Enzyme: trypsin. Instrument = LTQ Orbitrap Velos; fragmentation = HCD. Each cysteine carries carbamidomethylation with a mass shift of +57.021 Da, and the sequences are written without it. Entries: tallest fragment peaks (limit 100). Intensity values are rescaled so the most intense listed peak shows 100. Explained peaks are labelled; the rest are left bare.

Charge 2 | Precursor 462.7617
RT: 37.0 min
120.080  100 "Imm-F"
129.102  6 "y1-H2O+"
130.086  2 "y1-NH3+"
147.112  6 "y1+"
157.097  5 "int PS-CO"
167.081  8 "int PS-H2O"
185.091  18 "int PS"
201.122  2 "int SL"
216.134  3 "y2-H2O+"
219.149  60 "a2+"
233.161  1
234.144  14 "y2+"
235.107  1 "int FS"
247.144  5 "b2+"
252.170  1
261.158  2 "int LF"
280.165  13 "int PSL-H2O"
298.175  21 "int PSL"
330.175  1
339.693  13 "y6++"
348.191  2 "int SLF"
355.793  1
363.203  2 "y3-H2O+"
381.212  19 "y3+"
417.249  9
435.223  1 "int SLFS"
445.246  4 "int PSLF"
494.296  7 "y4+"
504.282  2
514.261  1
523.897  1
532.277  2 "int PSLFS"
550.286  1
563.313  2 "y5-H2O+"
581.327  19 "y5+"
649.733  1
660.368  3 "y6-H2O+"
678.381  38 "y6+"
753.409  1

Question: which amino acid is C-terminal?
Lysine, K.

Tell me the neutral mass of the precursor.
It comes to 923.509 Da, via (m/z − 1.00728) × 2.

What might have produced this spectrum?
FVPSLFSK
Probability correct: 0.99

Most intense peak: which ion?
m/z 120.080, ion Imm-F, the immonium ion of phenylalanine.